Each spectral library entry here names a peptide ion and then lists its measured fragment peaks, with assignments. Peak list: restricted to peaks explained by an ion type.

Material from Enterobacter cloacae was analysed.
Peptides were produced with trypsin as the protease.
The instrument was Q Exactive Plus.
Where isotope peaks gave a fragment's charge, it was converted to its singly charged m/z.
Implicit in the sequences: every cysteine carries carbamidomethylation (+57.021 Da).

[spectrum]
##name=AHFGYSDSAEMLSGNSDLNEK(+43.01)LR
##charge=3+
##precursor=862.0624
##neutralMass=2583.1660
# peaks
[201.087, 4] = AE internal | [201.123, 6] = LS internal | [209.104, 11] = b2 | [228.134, 3] = LN internal | [259.104, 3] = SGN internal | [288.203, 8] = y2 | [356.174, 9] = b3 | [459.307, 7] = y3 |
[576.261, 6] = b5 | [588.349, 7] = y4 | [598.740, 3] = b11++ | [685.363, 3] = y5-NH3 | [702.392, 17] = y5 | [778.321, 5] = b7 | [798.450, 5] = y6-NH3 | [815.483, 8] = y6 |
[847.340, 3] = b8-H2O | [865.357, 8] = b8 | [913.468, 4] = y7-NH3 | [918.374, 9] = b9-H2O | [930.504, 14] = y7 | [936.389, 19] = b9 | [999.510, 5] = y8-H2O | [1017.531, 16] = y8 |
[1065.428, 100] = b10 | [1114.550, 4] = y9-NH3 | [1131.571, 11] = y9 | [1171.567, 15] = y10-NH3 | [1188.588, 32] = y10 | [1196.469, 49] = b11 | [1258.603, 31] = y11-NH3 | [1275.633, 30] = y11 |
[1309.543, 9] = b12 | [1371.691, 4] = y12-NH3 | [1396.590, 6] = b13
ID confidence: 90%